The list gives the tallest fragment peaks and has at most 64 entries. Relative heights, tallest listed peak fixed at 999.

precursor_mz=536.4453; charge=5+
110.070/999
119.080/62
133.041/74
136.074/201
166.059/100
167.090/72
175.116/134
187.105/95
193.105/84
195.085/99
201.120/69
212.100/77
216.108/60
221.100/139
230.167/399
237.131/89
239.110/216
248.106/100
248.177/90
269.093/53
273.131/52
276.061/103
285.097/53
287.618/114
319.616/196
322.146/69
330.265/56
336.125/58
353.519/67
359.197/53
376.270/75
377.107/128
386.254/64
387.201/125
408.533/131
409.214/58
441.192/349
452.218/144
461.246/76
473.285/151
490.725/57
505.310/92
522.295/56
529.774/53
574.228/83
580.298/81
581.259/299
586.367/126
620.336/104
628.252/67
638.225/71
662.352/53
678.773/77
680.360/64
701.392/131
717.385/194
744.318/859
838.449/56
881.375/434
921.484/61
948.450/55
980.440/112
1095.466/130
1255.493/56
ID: THM[+15.9949]HDLK[+229.1629]DVTC[+57.0215]DVHYENYR 0.95
Modified residues: oxidation on M3, a TMT 6/10/11-plex tag on K7 and carbamidomethylation on C11 | Elemental formula: C111[13C]4H173N32[15N]O37S2 | Calculated mass: 2677.2216 Da | Precursor mass error: -11.7 ppm | Bonds covered: 12 of 18 | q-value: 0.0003 | Precursor neutral mass: 2677.190 Da | Order not fixed by the main ion series: T1-H2, M3-D5, L6-D8, N17-Y18
Peak assignments:
110.070/999 imm(H)
119.080/62 ?
133.041/74 imm(C(cam))
136.074/201 imm(Y)
166.059/100 ?
167.090/72 ?
175.116/134 y1
187.105/95 ?
193.105/84 ?
195.085/99 ?
201.120/69 int VT
212.100/77 ?
216.108/60 ?
221.100/139 b2-H2O
230.167/399 tag ion
237.131/89 int VH
239.110/216 b2
248.106/100 ?
248.177/90 ?
269.093/53 ?
273.131/52 ?
276.061/103 int C[+57.0215]D
285.097/53 int HM[+15.9949]
287.618/114 ?
319.616/196 b5(2+)
322.146/69 b3-CH4SO
330.265/56 ?
336.125/58 ?
353.519/67 ?
359.197/53 ?
376.270/75 ?
377.107/128 int TC[+57.0215]D
386.254/64 ?
387.201/125 ?
408.533/131 b8(3+)
409.214/58 ?
441.192/349 y6(2+)
452.218/144 y3
461.246/76 ?
473.285/151 int K[+229.1629]D
490.725/57 y7(2+)
505.310/92 ?
522.295/56 ?
529.774/53 ?
574.228/83 b5-CH4SO
580.298/81 ?
581.259/299 y4
586.367/126 int DLK[+229.1629]
620.336/104 ?
628.252/67 y9(2+)
638.225/71 b5
662.352/53 ?
678.773/77 y10(2+)
680.360/64 ?
701.392/131 int DLK[+229.1629]D
717.385/194 ?
744.318/859 y5
838.449/56 ?
881.375/434 y6
921.484/61 ?
948.450/55 ?
980.440/112 y7
1095.466/130 y8
1255.493/56 y9

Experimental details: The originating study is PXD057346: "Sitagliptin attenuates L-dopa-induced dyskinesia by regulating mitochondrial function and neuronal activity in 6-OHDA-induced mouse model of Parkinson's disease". The origin of the sample is Mus musculus. Conditions of this sample: run type: fraction series; material: striatum; mixed conditions: vehicle + L-dopa and sitagliptin + L-dopa; fraction: fraction 01. Protease for the digest: trypsin. For these measurements the instrument was Orbitrap Exploris 240 and fragmentation was done by HCD.